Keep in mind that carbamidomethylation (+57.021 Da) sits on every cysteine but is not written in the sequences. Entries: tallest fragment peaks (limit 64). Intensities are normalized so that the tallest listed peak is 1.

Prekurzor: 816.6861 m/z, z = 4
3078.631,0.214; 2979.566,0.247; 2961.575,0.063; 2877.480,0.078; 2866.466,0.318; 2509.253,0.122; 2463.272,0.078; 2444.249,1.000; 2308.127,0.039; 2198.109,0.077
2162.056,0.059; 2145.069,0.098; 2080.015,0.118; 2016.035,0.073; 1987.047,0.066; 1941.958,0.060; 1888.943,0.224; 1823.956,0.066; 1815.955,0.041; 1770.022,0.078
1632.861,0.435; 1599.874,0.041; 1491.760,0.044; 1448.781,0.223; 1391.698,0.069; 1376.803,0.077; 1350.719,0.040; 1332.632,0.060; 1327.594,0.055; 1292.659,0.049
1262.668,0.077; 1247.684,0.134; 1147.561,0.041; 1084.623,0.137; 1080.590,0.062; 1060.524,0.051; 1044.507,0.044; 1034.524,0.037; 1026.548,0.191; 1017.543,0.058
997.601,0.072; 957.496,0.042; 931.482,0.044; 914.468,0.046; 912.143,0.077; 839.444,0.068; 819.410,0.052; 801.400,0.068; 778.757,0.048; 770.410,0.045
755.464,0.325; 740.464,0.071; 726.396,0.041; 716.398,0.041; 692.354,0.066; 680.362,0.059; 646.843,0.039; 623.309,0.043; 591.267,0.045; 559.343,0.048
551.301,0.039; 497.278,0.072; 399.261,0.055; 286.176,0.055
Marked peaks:
559.343	y5
755.464	y7 +PV
997.601	y9 +LE
1084.623	y10 +S
1247.684	y11 +Y
1815.955	y16
912.143	y25+++
1026.548	y28+++ +VLM
286.176	b3 +SVV
399.261	b4 +L
1080.590	b10
1292.659	b12 +PD
646.843	b12++
1448.781	b14 +GV
1888.943	b18
2509.253	b23
2162.056	b20-H2O
Shortlist:
* SVVLMSHLGRPDGVPMPDKYSLEPVAVELK (90%)
Modified residues: none
Elemental formula: C146H239N37O43S2
Mass error: +1.8 ppm
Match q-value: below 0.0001

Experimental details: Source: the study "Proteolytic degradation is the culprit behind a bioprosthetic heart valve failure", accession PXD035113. Sample: Homo sapiens. The sample was digested using trypsin. Instrument used: maXis.